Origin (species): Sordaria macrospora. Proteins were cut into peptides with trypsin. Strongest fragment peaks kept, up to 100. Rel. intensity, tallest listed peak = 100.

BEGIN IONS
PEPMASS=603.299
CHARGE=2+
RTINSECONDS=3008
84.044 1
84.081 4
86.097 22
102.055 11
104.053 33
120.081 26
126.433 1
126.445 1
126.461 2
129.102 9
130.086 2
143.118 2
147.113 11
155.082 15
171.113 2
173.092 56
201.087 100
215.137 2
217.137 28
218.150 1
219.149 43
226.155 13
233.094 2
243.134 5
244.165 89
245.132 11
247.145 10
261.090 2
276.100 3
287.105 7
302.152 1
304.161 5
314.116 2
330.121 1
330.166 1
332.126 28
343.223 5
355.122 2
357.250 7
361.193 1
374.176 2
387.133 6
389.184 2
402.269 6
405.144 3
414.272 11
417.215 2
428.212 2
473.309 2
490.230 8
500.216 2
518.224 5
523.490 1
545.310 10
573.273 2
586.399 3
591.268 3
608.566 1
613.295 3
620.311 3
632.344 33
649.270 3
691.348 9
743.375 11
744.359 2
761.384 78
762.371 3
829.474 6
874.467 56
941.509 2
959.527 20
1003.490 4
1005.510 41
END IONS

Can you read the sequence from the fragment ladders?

Neutral precursor mass: 1204.583 Da, from m/z 603.299 at charge 2+.

In the y series, reading runs from the C-terminus and begins at water plus a proton (19.018):
y1 147.113: +128.095 = K
y2 244.165: +97.052 = P
y3 357.250: +113.085 = L/I
y4 414.272: +57.022 = G
y5 545.310: +131.038 = M
y6 632.344: +87.034 = S
y7 761.384: +129.040 = E
y8 874.467: +113.083 = L/I
y9 1005.510: +131.043 = M
MH+ minus the last y ion: 200.08 = a gap that fits A + E (order open)

b series (read from the N-terminus; start 1.007, a proton):
b2 201.087: +200.080 = a gap that fits A + E (order open)
b3 332.126: +131.039 = M

Reading, N- to C-terminus: [200.080]MLESMGLPK (unresolved stretches are given as masses). L = Leu or Ile.

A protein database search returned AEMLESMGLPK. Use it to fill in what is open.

AE accounts for the 200.080 gap (calc. 200.080).
Calculated mass 1204.583 Da; observed 1204.583 Da.

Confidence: firm, 99%
Identified fragments:
147.113 y(1)
244.165 y(2)
357.250 y(3)
414.272 y(4)
545.310 y(5)
632.344 y(6)
761.384 y(7)
874.467 y(8)
1005.510 y(9)
201.087 b(2)
332.126 b(3)
129.102 y(1)-H2O
130.086 y(1)-NH3
226.155 y(2)-H2O
743.375 y(7)-H2O
744.359 y(7)-NH3
314.116 b(3)-H2O
173.092 a(2)
143.118 GL-CO internal
171.113 GL internal
215.137 LE-CO internal
217.137 ML-CO internal
233.094 EM-CO internal
243.134 LE internal
245.132 ML internal
261.090 EM internal
276.100 SMG internal
302.152 MGL internal
330.166 LES internal
374.176 EML internal
389.184 SMGL internal
405.144 ESMG internal
84.044 E-H2O immonium
84.081 K-NH3 immonium
86.097 L/I immonium
102.055 E immonium
104.053 M immonium